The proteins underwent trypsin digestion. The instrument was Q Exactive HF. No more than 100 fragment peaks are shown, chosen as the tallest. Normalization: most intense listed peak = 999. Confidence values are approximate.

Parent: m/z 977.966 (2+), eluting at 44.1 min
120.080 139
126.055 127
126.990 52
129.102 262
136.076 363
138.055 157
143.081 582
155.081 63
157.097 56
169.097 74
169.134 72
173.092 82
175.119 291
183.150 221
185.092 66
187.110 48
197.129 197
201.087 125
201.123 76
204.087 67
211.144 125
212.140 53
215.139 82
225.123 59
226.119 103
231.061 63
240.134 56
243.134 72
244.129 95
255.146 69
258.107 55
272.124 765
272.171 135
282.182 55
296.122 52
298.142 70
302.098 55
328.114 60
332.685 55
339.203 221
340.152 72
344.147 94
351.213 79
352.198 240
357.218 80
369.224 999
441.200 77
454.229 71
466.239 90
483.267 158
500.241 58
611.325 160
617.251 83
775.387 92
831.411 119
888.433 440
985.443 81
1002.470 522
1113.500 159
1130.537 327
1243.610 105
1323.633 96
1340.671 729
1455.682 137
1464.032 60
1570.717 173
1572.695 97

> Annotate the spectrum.
m/z 136.076: Imm-Y
m/z 143.081: b2
m/z 173.092: internal AE-CO
m/z 175.119: y1
m/z 183.150: internal PL-CO
m/z 201.087: internal AE
m/z 211.144: internal PL
m/z 215.139: internal EI-CO
m/z 225.123: internal EI-H2O
m/z 231.061: internal DD
m/z 243.134: internal EI
m/z 244.129: a3
m/z 255.146: y2-NH3
m/z 272.124: b3
m/z 272.171: y2
m/z 328.114: internal DDP
m/z 339.203: internal PLQ
m/z 344.147: internal IDD
m/z 351.213: y3-H2O
m/z 352.198: y3-NH3
m/z 369.224: y3
m/z 441.200: internal IDDP
m/z 454.229: internal DPLQ
m/z 466.239: y4-NH3
m/z 483.267: y4
m/z 611.325: y5
m/z 831.411: y7
m/z 888.433: y8
m/z 985.443: y9-NH3
m/z 1002.470: y9
m/z 1113.500: y10-NH3
m/z 1130.537: y10
m/z 1243.610: y11
m/z 1323.633: y12-NH3
m/z 1340.671: y12
m/z 1570.717: y14

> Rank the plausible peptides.
AAEIDDPLQNGGYQNPPR 99%

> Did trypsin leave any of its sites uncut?
There are none.